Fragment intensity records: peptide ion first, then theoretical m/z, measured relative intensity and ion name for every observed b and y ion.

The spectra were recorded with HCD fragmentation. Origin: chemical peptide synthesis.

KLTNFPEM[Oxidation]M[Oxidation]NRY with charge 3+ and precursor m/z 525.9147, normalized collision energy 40
182.081 999 y1
242.186 181 b2
338.182 224 y2
343.234 115 b3
452.225 415 y3
457.277 322 b4
486.699 142 y7^2
599.261 322 y4
604.345 726 b5
746.296 124 y5
830.441 101 b7

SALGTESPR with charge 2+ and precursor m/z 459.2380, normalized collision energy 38
159.076 211 b2
175.119 137 y1
272.172 64 y2
359.204 204 y3
488.246 148 y4
589.294 157 y5
646.304 999 b7
646.315 999 y6
759.400 284 y7

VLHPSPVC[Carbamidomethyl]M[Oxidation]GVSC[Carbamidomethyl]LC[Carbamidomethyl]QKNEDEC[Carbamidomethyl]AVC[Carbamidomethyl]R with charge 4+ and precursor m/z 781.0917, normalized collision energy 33
175.119 228 y1
213.160 37 b2
267.655 41 b5^2
316.182 132 b6^2
333.147 30 y5^2
335.150 385 y2
350.219 999 b3
365.716 46 b7^2
434.218 286 y3
445.731 151 b8^2
505.255 309 y4
519.249 97 b9^2
534.303 321 b5
547.760 216 b10^2
597.294 77 b11^2
631.356 67 b6
640.772 91 y10^2
665.286 353 y5
704.801 45 y11^2
730.425 767 b7
784.816 225 y12^2
794.328 435 y6
841.358 144 y13^2
890.455 277 b8
909.355 277 y7
921.374 145 y14^2
964.890 596 y15^2
1014.424 54 y16^2
1037.491 58 b9
1038.398 202 y8
1042.934 176 y17^2
1094.512 211 b10
1116.452 57 y18^2
1152.441 398 y9
1193.581 47 b11
1280.536 177 y10
1408.594 63 y11
1568.625 70 y12

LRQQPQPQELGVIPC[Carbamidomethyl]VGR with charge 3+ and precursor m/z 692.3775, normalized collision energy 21
294.650 201 y5^2
351.192 109 y6^2
376.214 76 b6^2
485.779 60 y9^2
488.770 101 b8^2
526.310 195 b4
553.291 442 b9^2
588.292 999 y5
609.833 431 b10^2
638.344 520 b11^2
662.856 619 y12^2
687.878 750 b12^2
701.376 380 y6
744.420 533 b13^2
751.421 553 b6
775.411 85 y14^2
800.445 217 y7
857.466 724 y8
970.550 159 y9
1099.593 118 y10
1105.575 68 b9
1374.749 69 b12
1487.833 60 b13

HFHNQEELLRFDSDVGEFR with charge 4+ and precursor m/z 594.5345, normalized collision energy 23
175.119 9 y1
211.600 5 b3^2
254.629 15 y4^2
268.622 51 b4^2
285.135 23 b2
304.164 38 y5^2
322.187 144 y2
332.651 211 b5^2
397.172 219 b6^2
405.193 8 y7^2
422.194 39 b3
435.555 6 b10^3
451.230 21 y3
461.694 137 b7^2
462.707 16 y8^2
508.251 312 y4
518.236 52 b8^2
522.920 58 b12^3
536.236 28 b4
536.241 28 y9^2
551.930 18 b13^3
574.778 6 b9^2
590.273 999 b14^3
607.320 81 y5
613.967 23 y15^3
614.291 60 y10^2
623.296 21 b15^3
642.303 23 b16^3
651.982 45 y16^3
664.295 7 b5
670.833 111 y11^2
685.317 16 b17^3
722.347 8 y6
727.375 135 y12^2
746.691 42 y18^3
783.876 22 b12^2
791.897 238 y13^2
809.379 37 y7
856.418 223 y14^2
884.906 223 b14^2
920.447 35 y15^2
934.440 29 b15^2
962.950 33 b16^2

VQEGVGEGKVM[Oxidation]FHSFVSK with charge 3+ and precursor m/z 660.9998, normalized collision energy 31
147.113 101 y1
228.134 953 b2
234.145 321 y2
333.213 116 y3
357.177 152 b3
414.198 95 b4
480.282 85 y4
513.267 19 b5
549.276 43 y9^2
567.314 196 y5
613.324 43 y10^2
641.834 222 y11^2
704.373 124 y6
706.356 74 y12^2
734.866 685 y13^2
784.401 140 y14^2
812.911 573 y15^2
851.441 105 y7
877.433 999 y16^2
941.462 55 y17^2
998.476 97 y8
1097.545 100 y9
1282.661 55 y11
1468.725 17 y13

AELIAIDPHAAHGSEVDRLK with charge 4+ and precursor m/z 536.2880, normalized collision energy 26
147.113 22 y1
201.087 524 b2
314.171 284 b3
416.298 12 y3
427.255 61 b4
440.565 18 y12^3
452.248 13 y8^2
472.916 753 y13^3
498.292 42 b5
511.259 132 y14^3
520.778 12 y9^2
548.953 204 y15^3
556.296 23 y10^2
572.632 999 y16^3
591.815 53 y11^2
610.327 674 y17^3
611.376 20 b6
630.393 18 y5
648.022 373 y18^3
660.344 53 y12^2
691.036 10 y19^3
708.871 497 y13^2
726.403 19 b7
759.436 9 y6
766.384 277 y14^2
822.926 238 y15^2
846.468 9 y7
858.445 615 y16^2
903.489 21 y8
914.987 27 y17^2
1111.585 7 y10

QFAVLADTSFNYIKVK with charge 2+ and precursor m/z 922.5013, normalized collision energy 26
147.113 77 y1
246.181 163 y2
276.134 449 b2
347.171 694 b3
374.276 319 y3
446.240 563 b4
487.360 94 y4
559.324 259 b5
630.361 74 b6
643.343 73 y11^2
699.885 67 y12^2
745.388 74 b7
784.938 228 y14^2
858.472 78 y15^2
911.535 65 y7
998.567 268 y8
1099.615 362 y9
1214.642 728 y10
1285.679 999 y11
1398.763 791 y12
1497.831 218 y13

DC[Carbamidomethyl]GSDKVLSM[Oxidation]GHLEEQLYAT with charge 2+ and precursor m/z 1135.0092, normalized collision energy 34
191.103 117 y2
276.065 999 b2
333.086 386 b3
354.166 72 y3
420.118 468 b4
535.145 416 b5
652.274 628 b12^2
663.240 220 b6
708.816 192 b13^2
762.309 711 b7
773.337 338 b14^2
837.859 320 b15^2
875.393 428 b8
901.888 208 b16^2

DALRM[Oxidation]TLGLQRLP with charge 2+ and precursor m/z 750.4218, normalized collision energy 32
116.071 250 y1
187.071 99 b2
229.155 113 y2
300.155 75 b3
385.256 83 y3
456.257 152 b4
513.314 70 y4
626.398 61 y5
636.348 497 b11^2
657.390 31 y11^2
683.420 378 y6
692.908 999 y12^2
796.504 275 y7
817.424 58 b7
874.445 60 b8
897.552 168 y8
987.529 69 b9
1044.587 42 y9

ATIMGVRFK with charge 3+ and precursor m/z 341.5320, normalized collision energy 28
147.113 162 y1
173.092 128 b2
303.690 75 y5^2
369.210 288 y6^2
425.752 43 y7^2
450.282 45 y3
549.351 40 y4
606.372 937 y5
737.413 999 y6

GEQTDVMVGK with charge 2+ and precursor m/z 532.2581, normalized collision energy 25
147.113 66 y1
187.071 648 b2
204.134 597 y2
303.203 253 y3
315.130 229 b3
324.673 7 y6^2
416.178 102 b4
434.243 312 y4
439.226 551 y8^2
503.747 28 y9^2
531.205 41 b5
533.312 170 y5
630.273 47 b6
648.339 361 y6
749.386 999 y7
761.313 74 b7
877.445 657 y8